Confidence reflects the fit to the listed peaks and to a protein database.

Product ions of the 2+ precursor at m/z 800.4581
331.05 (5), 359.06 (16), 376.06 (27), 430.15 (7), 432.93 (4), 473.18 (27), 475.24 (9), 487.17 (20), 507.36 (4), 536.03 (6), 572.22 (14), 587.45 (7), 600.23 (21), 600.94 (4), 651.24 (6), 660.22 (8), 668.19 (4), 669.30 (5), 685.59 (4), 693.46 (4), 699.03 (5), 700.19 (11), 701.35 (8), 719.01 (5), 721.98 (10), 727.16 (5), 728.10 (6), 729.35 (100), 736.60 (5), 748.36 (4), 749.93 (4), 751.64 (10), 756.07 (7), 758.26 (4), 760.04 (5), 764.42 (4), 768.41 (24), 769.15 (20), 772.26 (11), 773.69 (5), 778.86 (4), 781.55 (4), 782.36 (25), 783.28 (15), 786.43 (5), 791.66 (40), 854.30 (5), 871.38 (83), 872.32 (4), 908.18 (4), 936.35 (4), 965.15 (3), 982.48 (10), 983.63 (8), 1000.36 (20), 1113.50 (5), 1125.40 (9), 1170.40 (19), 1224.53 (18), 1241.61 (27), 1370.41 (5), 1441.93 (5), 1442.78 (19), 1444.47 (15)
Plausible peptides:
1. [+229.1629]-EAGIEPNGQVK[+229.1629] 99%
Modified residues: a TMT 6/10/11-plex tag on the N-terminus and a TMT 6/10/11-plex tag on K11
Formula: C64[13C]8H120N16[15N]2O22
Theoretical neutral mass: 1598.9034 Da
Intensity explained: 56%
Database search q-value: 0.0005
Protein match: Calmodulin-like protein 4 (Calml4, Q91WQ9)
Precursor neutral mass: 1598.902 Da
Order not shown by the fragments: P6-N7, G8-Q9
Peak annotations: 331.05 a1, 359.06 b1, 376.06 y1, 430.15 b2, 475.24 y2, 487.17 b3, 572.22 a4, 600.23 b4, 660.22 y4, 729.35 b5, 791.66 prec-H2O++, 854.30 y6-NH3, 871.38 y6, 872.32 y6 13C, 982.48 y7-H2O, 983.63 y7-H2O 13C, 1000.36 y7, 1113.50 y8, 1125.40 b9, 1224.53 b10, 1241.61 y10

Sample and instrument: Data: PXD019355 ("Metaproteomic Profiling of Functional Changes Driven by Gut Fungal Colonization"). Sample source (organism): Mus musculus. The sample: material: jejunal tissue. The protein sample was treated with trypsin for digestion. Instrument: Orbitrap Fusion Lumos (fragmentation by CID). Fragment m/z values are accurate only to about 0.5.